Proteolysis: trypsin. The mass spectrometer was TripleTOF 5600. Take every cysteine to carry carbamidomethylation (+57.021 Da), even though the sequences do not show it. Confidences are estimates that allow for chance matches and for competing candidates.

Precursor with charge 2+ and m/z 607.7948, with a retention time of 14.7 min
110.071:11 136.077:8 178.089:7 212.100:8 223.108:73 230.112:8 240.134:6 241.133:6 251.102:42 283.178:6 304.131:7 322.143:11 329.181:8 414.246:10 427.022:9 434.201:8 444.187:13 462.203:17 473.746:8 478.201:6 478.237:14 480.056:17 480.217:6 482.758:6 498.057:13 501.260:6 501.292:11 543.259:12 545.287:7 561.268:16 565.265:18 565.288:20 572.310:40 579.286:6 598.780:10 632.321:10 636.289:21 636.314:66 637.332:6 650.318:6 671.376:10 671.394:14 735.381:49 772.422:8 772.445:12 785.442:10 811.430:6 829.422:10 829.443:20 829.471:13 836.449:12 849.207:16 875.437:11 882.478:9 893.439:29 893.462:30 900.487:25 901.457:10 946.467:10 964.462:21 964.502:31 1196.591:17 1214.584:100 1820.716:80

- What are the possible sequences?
  SYAGTVASGVM[Oxidation]R
Chance of being right: 0.99

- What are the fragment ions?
  Y immonium: 136.077
a2+: 223.108
b2+: 251.102
b3-H2O+: 304.131
b3+: 322.143
int AGTV: 329.181
y4-CH4SO+: 414.246
b5-H2O+: 462.203
y10-H2O++: 473.746
y4+: 478.237
b5+: 480.217
b6-H2O+: 561.268
y5+: 565.265
b6+: 579.286
p-H2O++: 598.780
y6+: 636.314
b7+: 650.318
y7+: 735.381
b10-H2O+: 875.437
b10+: 893.439
y9+: 893.462
y10-H2O+: 946.467
y10+: 964.502
p+: 1214.584